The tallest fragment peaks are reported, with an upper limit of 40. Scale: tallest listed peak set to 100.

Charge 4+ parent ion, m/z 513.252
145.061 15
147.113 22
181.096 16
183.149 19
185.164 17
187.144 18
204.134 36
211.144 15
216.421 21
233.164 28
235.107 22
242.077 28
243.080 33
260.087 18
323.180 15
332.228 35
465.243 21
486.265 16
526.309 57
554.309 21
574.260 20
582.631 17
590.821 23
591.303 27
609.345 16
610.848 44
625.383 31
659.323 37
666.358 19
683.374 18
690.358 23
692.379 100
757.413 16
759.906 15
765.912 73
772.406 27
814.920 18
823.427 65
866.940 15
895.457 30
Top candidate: [+42.0106]-SMGSDFYLRYYVGHKGK [very high, 99%]
Calculated mass: 2048.9778 Da; Matched intensity: 59%; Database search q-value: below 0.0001; Protein: Mago homolog B, exon junction complex core component (Magohb, A0A023T778); Measured neutral mass: 2048.979 Da
Matched peaks:
145.061 → internal GS
147.113 → y1
204.134 → y2
242.077 → internal GSD-H2O
243.080 → b2-H2O
260.087 → internal GSD
323.180 → internal GHK
332.228 → y3
526.309 → y5
554.309 → y9++
610.848 → y10++
625.383 → y6
692.379 → y11++
765.912 → y12++
814.920 → y13-NH3++
823.427 → y13++
866.940 → y14++
895.457 → y15++

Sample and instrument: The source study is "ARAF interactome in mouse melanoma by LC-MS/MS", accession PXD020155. Taxon: Mus musculus. Conditions of this sample: strain: NRAS-mutated mouse melanoma cells; material: cultured melanoma cells; medium: HAM F-12 with 10% fetal bovine serum; extract: anti-ARAF immunoprecipitation, on-bead tryptic digest. Proteins were cut into peptides with trypsin. The instrument in this experiment was Q Exactive HF-X; ions were fragmented by HCD.